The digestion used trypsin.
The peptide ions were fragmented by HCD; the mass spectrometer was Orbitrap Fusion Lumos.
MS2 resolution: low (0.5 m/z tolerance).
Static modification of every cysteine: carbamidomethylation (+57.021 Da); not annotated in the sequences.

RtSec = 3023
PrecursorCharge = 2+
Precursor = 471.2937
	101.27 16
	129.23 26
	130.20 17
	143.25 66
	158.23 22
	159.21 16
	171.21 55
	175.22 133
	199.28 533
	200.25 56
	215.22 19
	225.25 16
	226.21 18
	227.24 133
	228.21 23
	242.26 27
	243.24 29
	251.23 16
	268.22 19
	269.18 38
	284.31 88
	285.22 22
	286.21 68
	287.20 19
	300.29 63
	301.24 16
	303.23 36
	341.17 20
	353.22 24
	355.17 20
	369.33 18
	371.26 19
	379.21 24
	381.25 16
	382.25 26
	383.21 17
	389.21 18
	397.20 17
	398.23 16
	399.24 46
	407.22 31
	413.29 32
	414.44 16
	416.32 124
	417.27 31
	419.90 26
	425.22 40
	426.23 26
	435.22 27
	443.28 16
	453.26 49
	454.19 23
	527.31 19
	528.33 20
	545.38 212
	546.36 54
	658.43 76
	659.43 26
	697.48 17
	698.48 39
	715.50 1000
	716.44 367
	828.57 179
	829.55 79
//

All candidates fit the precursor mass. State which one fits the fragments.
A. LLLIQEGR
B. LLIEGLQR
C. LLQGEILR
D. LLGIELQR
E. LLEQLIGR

Select D (LLGIELQR). Matches (b and y ions) = 7 for A, 8 for B, 6 for C, 11 for D and 5 for E.

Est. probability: 99%
Annotation: 715.50 y6 | 199.28 a2 | 716.44 y6 iso1 | 545.38 y4 | 828.57 y7 | 175.22 y1 | 227.24 b2 | 416.32 y3 | 284.31 b3 | 829.55 y7 iso1 | 658.43 y5 | 286.21 y2-NH3 | 546.36 y4 iso1 | 399.24 y3-NH3 | 698.48 y6-NH3 | 303.23 y2 | 417.27 y3 iso1 | 659.43 y5 iso1 | 158.23 y1-NH3